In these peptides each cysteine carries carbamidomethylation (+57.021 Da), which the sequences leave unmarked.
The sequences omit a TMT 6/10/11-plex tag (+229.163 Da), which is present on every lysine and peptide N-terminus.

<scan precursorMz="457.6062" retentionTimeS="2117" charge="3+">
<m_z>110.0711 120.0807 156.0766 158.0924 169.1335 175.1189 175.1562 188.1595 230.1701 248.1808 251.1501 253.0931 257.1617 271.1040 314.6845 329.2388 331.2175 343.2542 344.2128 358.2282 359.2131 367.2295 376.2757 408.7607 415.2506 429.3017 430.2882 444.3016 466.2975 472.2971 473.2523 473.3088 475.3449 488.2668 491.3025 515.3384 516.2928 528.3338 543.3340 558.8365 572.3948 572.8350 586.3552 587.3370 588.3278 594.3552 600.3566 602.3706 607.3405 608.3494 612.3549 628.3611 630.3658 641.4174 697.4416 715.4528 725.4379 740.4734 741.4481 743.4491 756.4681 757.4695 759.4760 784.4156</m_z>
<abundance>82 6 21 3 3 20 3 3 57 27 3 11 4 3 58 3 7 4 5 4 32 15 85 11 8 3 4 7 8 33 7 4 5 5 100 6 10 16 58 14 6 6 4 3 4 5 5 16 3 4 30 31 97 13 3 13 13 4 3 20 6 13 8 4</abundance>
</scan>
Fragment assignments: y1 (376.2757) | y2 (491.3025) | y3 (628.3611) | y3^2 (314.6845) | y4 (741.4481) | b1 (359.2131) | b2 (472.2971) | b3 (543.3340) | b4 (630.3658) | b5 (743.4491) | b4-H2O (612.3549) | b5-H2O (725.4379) | a1 (331.2175) | a2 (444.3016) | a3 (515.3384) | a4 (602.3706) | a5 (715.4528) | internal LH (251.1501) | internal HD (253.0931) | imm(H) (110.0711) | cleaved tag (230.1701)
Candidates, best first:
1. ELASLHDK (prob. 99%)
Modified residues: only the fixed ones
Elemental formula: C55[13C]8H105N13[15N]2O18
Theoretical neutral mass: 1369.7971 Da
Cleavages seen: 7 of 7
Measured neutral mass: 1369.797 Da

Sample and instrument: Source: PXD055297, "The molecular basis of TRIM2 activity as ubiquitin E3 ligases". Organisms in this study: Homo sapiens and Mus musculus. The sample: method: TMT isobaric labelling, high pH reversed-phase fractionation, nanoLC-MS/MS DDA; fraction: fraction 11. Digestion was done with trypsin. Note that fragmentation was by HCD.